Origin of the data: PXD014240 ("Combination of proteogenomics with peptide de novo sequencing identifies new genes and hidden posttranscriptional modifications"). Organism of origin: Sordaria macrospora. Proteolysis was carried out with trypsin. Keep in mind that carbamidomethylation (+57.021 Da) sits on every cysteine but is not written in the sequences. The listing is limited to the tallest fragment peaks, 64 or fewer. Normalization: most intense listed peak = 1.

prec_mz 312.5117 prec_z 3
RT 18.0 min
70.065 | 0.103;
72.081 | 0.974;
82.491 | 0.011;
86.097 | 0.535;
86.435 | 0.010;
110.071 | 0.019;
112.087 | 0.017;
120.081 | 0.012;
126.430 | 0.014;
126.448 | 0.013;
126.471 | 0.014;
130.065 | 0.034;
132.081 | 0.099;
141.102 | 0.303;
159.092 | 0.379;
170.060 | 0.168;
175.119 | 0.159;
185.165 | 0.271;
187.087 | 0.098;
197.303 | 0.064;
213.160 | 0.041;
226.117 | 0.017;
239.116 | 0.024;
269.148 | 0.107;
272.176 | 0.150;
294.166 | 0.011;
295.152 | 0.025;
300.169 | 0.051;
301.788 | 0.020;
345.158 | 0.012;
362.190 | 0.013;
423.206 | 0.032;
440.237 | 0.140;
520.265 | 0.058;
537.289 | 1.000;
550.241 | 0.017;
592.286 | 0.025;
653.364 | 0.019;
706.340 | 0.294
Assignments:
| m/z | ion |
|---|---|
| 175.119 | y1 +R |
| 440.237 | y3 +QH |
| 537.289 | y4 +P |
| 269.148 | y4^2 |
| 362.190 | y5^2 +W |
| 213.160 | b2 +VL |
| 294.166 | y2-H2O |
| 295.152 | y2-NH3 |
| 423.206 | y3-NH3 |
| 520.265 | y4-NH3 |
| 706.340 | y5-NH3 |
| 185.165 | a2 |
| 226.117 | int PQ |
| 272.176 | int LW-CO |
| 300.169 | int LW |
| 70.065 | imm(P) |
| 72.081 | imm(V) |
| 86.097 | imm(L/I) |
| 110.071 | imm(H) |
| 112.087 | imm(R-NH3) |
| 159.092 | imm(W) |
Likeliest peptide: VLWPQHR, 99%
Modified residues: none; Formula: C44H66N14O9; Monoisotopic mass: 934.5137 Da; Error: -0.5 ppm; Explained intensity: 82%; Bond coverage: 4 of 6; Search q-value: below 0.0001; Observed mass: 934.513 Da